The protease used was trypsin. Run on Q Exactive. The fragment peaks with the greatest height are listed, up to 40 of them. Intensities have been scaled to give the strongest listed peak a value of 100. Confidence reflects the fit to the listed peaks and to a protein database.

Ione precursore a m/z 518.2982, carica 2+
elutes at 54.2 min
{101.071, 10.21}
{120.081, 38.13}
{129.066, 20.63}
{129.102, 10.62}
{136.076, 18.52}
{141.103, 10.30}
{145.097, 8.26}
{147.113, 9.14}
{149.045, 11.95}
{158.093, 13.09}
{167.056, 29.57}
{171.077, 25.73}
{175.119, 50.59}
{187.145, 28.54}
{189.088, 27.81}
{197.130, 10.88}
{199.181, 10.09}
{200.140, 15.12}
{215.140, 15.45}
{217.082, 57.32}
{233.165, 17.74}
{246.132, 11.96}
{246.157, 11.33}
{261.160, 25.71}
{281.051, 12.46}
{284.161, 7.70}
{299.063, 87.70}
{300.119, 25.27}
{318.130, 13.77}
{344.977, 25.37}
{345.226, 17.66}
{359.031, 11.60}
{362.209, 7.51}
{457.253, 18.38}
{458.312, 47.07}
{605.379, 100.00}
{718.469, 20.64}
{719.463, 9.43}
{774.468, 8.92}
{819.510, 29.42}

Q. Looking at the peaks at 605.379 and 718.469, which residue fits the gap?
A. The step is 113.090; leucine or isoleucine (L/I) has residue mass 113.084 and matches it.

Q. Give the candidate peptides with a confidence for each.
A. TDTLFLVAR (confidence 0.99)

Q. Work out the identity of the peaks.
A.
605.379,y5
217.082,b2
175.119,y1
458.312,y4
120.081,Imm-F
819.510,y7
187.145,internal-TL-CO
189.088,a2
261.160,internal-LF
300.119,b3-H2O
718.469,y6
233.165,internal-LF-CO
345.226,y3
215.140,internal-TL
318.130,b3
158.093,y1-NH3
246.157,y2
197.130,internal-TL-H2O
362.209,internal-TLF